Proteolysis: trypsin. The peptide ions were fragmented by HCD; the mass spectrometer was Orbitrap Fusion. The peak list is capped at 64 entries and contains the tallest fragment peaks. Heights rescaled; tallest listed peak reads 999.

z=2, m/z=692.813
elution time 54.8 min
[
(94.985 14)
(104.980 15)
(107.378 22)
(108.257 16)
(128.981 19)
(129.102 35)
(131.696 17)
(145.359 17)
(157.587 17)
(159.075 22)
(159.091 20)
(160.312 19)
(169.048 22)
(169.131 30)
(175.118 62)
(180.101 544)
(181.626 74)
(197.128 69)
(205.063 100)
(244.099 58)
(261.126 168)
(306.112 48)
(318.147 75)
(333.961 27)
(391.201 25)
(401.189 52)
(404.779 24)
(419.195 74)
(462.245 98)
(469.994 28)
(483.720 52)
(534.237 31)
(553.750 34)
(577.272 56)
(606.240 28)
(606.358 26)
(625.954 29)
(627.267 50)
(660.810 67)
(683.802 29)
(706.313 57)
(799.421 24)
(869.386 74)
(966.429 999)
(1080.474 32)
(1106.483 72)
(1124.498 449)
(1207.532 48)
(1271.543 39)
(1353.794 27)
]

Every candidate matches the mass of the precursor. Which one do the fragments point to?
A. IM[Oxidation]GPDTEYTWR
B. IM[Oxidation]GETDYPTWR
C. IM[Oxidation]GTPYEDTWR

Best fit: C
The b and y ions that match come to 7 for A, 8 for B and 12 for C.

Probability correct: 99%
Fragment annotation: 966.43 y7+ | 1124.50 y9+ | 261.13 b2+ | 205.06 internal-M[Oxidation]G | 462.25 y3+ | 318.15 b3+ | 419.20 b4+ | 1106.48 y9-H2O+ | 197.13 b2-CH4SO+ | 660.81 precursor-CH4SO++ | 175.12 y1+ | 706.31 y5+ | 577.27 y4+ | 401.19 b4-H2O+ | 483.72 y7++ | 627.27 y10-H2O++ | 306.11 internal-M[Oxidation]GT | 1207.53 y10-CH4SO+ | 1271.54 y10+ | 553.75 y9-H2O++ | 534.24 y8++ | 683.80 precursor-H2O++ | 606.24 internal-PYEDT | 391.20 a4+ | 159.08 internal-GT | 159.09 immonium W